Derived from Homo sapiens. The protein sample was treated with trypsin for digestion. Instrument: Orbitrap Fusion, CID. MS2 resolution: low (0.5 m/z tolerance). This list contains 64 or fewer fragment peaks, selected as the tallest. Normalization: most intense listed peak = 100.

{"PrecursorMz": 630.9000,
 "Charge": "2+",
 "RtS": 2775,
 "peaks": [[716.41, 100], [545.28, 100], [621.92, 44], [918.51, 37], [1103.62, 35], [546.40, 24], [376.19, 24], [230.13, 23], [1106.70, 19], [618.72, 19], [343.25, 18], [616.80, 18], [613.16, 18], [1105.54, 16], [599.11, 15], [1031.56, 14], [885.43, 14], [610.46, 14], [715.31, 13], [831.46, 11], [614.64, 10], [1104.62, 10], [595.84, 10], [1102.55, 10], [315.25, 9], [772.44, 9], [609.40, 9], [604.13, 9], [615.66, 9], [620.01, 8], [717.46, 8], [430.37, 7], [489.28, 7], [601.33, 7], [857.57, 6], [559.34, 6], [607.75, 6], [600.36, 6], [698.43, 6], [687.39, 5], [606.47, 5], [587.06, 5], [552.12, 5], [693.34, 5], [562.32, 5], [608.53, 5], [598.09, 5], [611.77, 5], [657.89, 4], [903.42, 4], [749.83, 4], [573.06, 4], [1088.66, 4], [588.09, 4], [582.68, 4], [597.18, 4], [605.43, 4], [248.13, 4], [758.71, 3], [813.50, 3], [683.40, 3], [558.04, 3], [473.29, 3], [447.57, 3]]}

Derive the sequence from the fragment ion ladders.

The precursor appears at m/z 630.9000 with charge 2+; its neutral mass is 1259.785 Da.

For the y series, read from the C-terminus and start from water plus a proton (19.018):
y1 376.19: +357.17 = K(+229.16)
y2 489.28: +113.09 = L/I
y4 716.41: +227.13 = a gap, perhaps A + R, or L/I + N, or Q + V
y5 831.46: +115.05 = D
y6 918.51: +87.05 = S
The last y ion falls 342.28 short of MH+, which corresponds to L/I with the terminal +229.16

b ions: N-terminus first, starting mass one proton (1.007):
b1 343.25: +342.24 = L/I with the terminal +229.16
b2 430.37: +87.12 = S
b3 545.28: +114.91 = D
b(n) 715.31: +170.03 = a gap, perhaps A + V, or G + L/I
b(n) 772.44: +57.13 = G
b(n) 885.43: +112.99 = L/I
The last b ion falls 357.35 short of MH+ minus water, which corresponds to K(+229.16)

Reading, N- to C-terminus: [TMT6plex]-LSD[gap 170.03]GLK[TMT6plex] (unresolved stretches are given as masses). Leu and Ile weigh the same, so both are written L.

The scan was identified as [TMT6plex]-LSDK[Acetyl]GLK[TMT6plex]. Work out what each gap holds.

170.03: K[Acetyl], 170.106 by calculation
The whole peptide comes to 1259.785 Da, against 1259.785 measured.

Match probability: 0.99
Peak identities: a1 (315.25) | b1 (343.25) | y1 (376.19) | b2 (430.37) | y2 (489.28) | b3 (545.28) | precursor-H2O 2+ (621.92) | a4 (687.39) | b4 (715.31) | y4 (716.41) | y4 M+1 (717.46) | b5 (772.44) | y5-H2O (813.50) | y5 (831.46) | a6 (857.57) | b6 (885.43) | y6 (918.51)